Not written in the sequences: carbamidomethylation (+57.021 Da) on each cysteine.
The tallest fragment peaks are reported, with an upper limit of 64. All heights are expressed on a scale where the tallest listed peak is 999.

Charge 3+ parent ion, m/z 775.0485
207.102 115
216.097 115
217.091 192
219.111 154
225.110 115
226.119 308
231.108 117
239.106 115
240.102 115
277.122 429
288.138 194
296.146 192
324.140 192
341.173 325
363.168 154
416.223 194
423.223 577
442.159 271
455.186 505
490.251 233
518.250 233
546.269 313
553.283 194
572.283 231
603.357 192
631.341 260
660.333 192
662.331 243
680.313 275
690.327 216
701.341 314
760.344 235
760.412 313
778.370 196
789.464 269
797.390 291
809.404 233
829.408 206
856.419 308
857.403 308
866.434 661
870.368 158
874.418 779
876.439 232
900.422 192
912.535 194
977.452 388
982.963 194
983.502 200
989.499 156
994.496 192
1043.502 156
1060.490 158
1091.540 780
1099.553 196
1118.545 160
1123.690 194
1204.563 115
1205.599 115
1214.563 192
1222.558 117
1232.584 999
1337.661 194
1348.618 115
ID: ATWPPHWLENPQGGDTLKEF
Assignment confidence: highly likely, 90%
Modified residues: none
Calculated monoisotopic mass: 2322.1069 Da
Precursor mass error: +7.2 ppm
Explained intensity: 40%
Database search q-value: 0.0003
Measured neutral mass: 2322.124 Da
Stretches of unproven order: A1-W3, W7-L8, G14-L17, K18-F20
Identified fragments: 277.122 y2-18, 423.223 y3, 455.186 int. PQGGD, 518.250 int. WPPH, 546.269 y10^2, 553.283 b5, 690.327 b6, 809.404 y7, 866.434 y8, 977.452 y9-17, 982.963 y17^2, 989.499 b8, 994.496 y9, 1091.540 y10, 1118.545 b9, 1205.599 y11, 1214.563 b10-18, 1232.584 b10

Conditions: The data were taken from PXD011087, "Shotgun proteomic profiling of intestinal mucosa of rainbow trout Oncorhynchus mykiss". The sample derives from Oncorhynchus mykiss. Digestion of the proteins employed trypsin. Instrument | TripleTOF 5600.